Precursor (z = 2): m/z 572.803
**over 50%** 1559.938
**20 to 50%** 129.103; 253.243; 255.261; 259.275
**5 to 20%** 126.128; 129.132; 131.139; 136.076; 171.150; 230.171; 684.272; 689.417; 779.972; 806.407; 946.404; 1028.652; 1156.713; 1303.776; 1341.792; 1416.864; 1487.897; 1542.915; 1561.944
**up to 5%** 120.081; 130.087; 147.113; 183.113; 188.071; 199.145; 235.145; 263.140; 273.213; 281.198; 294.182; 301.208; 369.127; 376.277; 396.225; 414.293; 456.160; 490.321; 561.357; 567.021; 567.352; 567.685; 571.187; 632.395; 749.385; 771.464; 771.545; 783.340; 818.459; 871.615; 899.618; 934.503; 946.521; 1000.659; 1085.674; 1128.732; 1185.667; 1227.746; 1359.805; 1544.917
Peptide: [Gln->pyro-Glu]-QVKGPTQEFK
Confidence in the match: 90%
Elemental formula: C52H81N13O16 | Theoretical neutral mass: 1143.5924 Da | Explained intensity: 11% | Bonds covered: 5 of 9 | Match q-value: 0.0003 | Measured neutral mass: 1143.591 Da | Residues whose order the peaks leave open: Q1-V2, P5-E8
Fragment matches: 147.113: y1, 294.182: y2, 749.385: y6, 806.407: y7, 934.503: y8, 396.225: b4, 129.103: y1-18, 130.087: y1-17, 183.113: a2, 120.081: imm(F)

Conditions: The sample under study is from Homo sapiens. Which protease was used? None; the peptides were measured undigested. MS instrument: orbitrap.